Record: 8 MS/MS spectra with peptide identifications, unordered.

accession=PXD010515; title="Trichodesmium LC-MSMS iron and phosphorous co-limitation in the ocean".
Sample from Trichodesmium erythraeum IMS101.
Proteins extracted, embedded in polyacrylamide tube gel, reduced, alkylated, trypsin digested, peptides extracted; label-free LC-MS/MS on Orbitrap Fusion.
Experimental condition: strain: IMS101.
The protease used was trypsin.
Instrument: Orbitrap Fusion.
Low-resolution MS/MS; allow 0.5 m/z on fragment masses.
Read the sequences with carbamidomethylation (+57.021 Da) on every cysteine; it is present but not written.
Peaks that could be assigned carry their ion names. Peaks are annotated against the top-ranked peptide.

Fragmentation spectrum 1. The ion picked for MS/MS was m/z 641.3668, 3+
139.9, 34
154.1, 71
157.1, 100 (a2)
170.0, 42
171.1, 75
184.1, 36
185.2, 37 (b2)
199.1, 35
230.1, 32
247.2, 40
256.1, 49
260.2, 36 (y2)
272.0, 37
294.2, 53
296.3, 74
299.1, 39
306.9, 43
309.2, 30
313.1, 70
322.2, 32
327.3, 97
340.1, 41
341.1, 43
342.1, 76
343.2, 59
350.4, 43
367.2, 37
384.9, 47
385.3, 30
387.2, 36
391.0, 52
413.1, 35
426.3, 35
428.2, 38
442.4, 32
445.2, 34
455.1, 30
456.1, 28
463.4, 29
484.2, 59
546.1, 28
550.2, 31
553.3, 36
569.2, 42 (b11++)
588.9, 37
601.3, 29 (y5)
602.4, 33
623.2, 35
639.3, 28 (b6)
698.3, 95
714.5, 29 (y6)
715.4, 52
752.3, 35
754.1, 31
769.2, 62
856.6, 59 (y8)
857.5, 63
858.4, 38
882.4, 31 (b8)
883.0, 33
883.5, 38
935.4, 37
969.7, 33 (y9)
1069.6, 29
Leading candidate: IAPDLENEAIAAIIDLIK (0.90)
PTMs: none; Share of listed intensity explained: 15%; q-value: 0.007

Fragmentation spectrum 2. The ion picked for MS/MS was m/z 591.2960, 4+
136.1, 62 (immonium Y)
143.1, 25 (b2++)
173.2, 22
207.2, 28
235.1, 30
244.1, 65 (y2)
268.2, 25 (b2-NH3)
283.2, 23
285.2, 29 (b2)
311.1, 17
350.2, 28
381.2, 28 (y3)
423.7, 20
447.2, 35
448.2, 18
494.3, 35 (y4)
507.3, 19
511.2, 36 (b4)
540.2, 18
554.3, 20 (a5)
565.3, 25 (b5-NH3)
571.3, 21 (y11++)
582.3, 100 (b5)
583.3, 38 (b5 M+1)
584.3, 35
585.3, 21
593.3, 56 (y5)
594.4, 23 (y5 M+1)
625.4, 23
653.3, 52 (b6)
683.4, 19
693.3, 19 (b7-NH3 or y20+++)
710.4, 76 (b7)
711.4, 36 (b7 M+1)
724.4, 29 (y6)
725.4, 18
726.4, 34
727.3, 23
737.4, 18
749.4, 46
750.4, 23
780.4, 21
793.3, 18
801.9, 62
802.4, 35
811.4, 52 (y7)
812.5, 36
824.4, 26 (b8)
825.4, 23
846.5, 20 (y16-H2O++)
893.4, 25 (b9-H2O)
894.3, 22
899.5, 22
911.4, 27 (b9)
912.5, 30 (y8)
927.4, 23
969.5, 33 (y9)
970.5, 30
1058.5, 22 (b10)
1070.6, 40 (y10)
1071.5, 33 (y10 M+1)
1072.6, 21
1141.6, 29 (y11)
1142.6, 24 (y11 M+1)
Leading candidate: QRPEAAGNSFYATGTSMVLHPK (0.98)
PTMs: none; Share of listed intensity explained: 58%; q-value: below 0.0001

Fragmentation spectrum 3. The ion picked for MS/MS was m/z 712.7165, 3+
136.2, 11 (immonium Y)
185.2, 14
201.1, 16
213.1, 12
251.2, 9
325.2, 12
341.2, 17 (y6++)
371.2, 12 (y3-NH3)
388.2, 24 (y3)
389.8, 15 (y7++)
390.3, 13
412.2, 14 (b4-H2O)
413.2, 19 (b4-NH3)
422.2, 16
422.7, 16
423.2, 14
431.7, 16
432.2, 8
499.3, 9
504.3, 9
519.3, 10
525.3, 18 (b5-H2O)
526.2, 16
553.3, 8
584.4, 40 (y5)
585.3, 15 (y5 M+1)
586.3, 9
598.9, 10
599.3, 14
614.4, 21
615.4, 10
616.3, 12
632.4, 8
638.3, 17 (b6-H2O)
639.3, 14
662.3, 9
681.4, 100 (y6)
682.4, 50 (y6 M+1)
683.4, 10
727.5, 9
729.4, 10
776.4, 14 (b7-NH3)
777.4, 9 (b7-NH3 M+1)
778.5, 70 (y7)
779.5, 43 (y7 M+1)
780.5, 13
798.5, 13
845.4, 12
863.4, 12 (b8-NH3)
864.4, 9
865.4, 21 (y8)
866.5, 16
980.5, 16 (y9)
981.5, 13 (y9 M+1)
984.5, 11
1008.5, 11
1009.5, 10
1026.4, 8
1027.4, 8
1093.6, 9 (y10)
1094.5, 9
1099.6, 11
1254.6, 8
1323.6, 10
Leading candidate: QTAEIIHSYLDSPPPVQIK (0.90)
PTMs: none; Share of listed intensity explained: 54%; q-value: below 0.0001

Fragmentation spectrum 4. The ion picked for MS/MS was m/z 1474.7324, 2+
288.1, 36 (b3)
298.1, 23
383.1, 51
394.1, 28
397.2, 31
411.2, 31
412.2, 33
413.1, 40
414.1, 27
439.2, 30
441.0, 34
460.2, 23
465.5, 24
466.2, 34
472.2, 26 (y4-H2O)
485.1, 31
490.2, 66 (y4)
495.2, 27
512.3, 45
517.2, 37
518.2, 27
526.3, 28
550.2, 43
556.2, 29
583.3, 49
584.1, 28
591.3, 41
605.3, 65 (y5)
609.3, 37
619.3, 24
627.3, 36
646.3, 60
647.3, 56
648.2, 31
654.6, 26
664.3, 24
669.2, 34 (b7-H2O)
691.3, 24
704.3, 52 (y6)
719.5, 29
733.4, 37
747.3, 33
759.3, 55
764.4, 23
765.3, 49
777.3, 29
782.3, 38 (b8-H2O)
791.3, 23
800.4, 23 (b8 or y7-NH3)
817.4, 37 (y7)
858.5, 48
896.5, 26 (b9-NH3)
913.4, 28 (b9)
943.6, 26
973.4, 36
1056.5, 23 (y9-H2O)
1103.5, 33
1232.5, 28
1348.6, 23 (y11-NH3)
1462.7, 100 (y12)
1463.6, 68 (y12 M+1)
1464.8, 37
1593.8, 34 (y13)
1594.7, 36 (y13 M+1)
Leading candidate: DATTNPSLITAAAQMPQYQEIVDETLK (0.90)
PTMs: none; Share of listed intensity explained: 31%; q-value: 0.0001

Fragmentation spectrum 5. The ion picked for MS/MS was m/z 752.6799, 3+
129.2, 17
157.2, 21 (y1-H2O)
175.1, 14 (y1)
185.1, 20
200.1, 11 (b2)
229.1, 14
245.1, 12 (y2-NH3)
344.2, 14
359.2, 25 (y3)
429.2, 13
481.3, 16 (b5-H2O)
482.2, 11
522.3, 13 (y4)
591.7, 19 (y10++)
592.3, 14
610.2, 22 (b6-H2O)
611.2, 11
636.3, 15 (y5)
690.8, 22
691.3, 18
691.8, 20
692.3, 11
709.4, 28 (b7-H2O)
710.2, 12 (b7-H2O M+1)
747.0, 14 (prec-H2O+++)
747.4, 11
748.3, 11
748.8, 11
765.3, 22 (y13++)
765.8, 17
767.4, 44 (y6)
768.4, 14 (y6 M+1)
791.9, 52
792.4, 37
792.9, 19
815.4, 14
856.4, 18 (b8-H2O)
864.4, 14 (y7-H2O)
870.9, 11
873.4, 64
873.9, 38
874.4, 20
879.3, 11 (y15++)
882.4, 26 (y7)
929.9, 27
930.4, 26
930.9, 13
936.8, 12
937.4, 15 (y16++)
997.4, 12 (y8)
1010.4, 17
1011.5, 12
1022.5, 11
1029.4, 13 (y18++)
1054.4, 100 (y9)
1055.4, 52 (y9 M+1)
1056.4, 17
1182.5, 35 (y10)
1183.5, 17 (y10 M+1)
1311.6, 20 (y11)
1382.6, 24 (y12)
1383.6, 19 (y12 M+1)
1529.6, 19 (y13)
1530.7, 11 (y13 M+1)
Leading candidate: QAALDEVFAEKGDDMNYPSR (0.99)
PTMs: none; Share of listed intensity explained: 53%; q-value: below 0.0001

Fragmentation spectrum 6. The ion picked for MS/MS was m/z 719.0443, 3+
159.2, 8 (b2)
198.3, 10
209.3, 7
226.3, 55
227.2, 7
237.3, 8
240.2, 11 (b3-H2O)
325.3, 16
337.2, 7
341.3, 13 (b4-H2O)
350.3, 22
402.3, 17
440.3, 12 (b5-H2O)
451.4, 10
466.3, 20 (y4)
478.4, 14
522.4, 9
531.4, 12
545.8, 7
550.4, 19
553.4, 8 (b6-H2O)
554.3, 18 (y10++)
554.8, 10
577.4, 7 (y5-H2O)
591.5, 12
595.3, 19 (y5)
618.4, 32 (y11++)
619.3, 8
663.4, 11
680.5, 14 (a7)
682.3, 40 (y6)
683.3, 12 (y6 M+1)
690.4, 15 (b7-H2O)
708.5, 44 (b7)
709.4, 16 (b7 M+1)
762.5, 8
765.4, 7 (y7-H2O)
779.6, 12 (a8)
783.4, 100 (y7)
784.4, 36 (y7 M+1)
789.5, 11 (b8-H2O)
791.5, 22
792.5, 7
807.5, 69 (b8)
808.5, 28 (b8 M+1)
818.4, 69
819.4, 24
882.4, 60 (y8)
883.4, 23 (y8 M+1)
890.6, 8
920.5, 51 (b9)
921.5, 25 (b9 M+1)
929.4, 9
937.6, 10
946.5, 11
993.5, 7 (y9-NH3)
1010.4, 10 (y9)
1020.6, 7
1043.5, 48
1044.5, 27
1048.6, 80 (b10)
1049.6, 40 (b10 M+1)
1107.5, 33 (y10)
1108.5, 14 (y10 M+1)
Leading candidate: ASVTVLHVIQPQVTSEGM[Oxidation]SR (0.99)
PTMs: oxidation on M18; Share of listed intensity explained: 64%; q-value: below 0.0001

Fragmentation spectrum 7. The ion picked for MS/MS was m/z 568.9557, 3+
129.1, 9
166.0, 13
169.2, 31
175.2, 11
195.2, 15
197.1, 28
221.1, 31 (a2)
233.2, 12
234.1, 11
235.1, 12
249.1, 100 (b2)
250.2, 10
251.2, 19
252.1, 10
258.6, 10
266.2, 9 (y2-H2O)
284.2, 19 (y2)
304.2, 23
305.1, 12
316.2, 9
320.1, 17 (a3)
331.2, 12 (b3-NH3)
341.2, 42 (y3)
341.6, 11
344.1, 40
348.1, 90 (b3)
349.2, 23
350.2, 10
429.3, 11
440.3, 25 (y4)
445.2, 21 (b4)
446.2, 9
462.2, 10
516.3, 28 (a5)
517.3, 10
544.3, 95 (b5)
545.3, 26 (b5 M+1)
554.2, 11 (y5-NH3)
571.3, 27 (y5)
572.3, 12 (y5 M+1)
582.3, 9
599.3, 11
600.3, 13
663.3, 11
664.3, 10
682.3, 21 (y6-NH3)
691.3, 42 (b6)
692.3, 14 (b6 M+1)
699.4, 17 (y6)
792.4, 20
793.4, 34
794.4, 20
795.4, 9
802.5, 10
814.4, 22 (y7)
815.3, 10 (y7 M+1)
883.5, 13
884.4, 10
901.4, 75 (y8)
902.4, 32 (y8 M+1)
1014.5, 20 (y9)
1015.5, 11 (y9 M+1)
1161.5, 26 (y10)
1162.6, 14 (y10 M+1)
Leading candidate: [Gln->pyro-Glu]-QHVPVFISDQMVGHK (0.99)
PTMs: cyclisation to pyroglutamate on the N-terminus; Share of listed intensity explained: 62%; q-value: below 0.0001

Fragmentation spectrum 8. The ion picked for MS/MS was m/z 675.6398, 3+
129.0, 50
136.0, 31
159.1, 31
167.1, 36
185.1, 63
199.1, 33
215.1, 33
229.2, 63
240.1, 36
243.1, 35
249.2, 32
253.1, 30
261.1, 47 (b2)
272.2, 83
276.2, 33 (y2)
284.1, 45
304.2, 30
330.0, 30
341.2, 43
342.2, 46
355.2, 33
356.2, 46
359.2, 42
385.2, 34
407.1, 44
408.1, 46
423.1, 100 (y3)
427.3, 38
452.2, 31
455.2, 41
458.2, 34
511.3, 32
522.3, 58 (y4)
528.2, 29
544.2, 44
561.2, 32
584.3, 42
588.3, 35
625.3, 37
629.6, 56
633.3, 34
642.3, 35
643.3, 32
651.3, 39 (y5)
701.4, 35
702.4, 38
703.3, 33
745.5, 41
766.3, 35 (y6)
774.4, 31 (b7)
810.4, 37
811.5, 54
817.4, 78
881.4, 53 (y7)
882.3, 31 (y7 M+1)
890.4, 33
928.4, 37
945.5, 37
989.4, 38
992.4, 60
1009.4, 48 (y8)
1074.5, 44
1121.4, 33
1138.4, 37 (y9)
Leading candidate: EMLVETAIEQDDEVM[Oxidation]EK (0.99)
PTMs: oxidation on M15; Share of listed intensity explained: 19%; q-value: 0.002